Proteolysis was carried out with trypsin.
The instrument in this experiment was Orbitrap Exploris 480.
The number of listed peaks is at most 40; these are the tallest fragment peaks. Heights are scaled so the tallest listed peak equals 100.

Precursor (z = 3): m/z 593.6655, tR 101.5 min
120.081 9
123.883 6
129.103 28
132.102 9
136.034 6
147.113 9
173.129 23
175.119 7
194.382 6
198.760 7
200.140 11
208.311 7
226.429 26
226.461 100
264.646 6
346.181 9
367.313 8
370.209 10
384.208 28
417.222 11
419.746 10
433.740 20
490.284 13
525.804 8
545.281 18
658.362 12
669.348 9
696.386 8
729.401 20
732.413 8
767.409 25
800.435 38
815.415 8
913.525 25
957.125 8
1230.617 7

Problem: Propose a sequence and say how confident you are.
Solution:
1) VSEKVSHVLAALQAGNR	almost certain, 99%

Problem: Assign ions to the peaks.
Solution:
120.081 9 ?
123.883 6 ?
129.103 28 ?
132.102 9 ?
136.034 6 ?
147.113 9 ?
173.129 23 ?
175.119 7 y1+
194.382 6 ?
198.760 7 ?
200.140 11 ?
208.311 7 ?
226.429 26 ?
226.461 100 ?
264.646 6 ?
346.181 9 y3+
367.313 8 ?
370.209 10 internal LQAG
384.208 28 b7++
417.222 11 y4+
419.746 10 ?
433.740 20 b8++
490.284 13 b9++
525.804 8 b10++
545.281 18 y5+
658.362 12 y6+
669.348 9 ?
696.386 8 ?
729.401 20 y7+
732.413 8 ?
767.409 25 b7+
800.435 38 y8+
815.415 8 ?
913.525 25 y9+
957.125 8 ?
1230.617 7 ?

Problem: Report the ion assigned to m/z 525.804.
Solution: The ion b10++ gives the peak at m/z 525.804; it corresponds to the first 10 residues (VSEKVSHVLA), charge 2+.

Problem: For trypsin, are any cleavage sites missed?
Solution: The enzyme failed to cut after K4, giving a count of 1.

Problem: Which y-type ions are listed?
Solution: y1, y3, y4, y5, y6, y7, y8 and y9.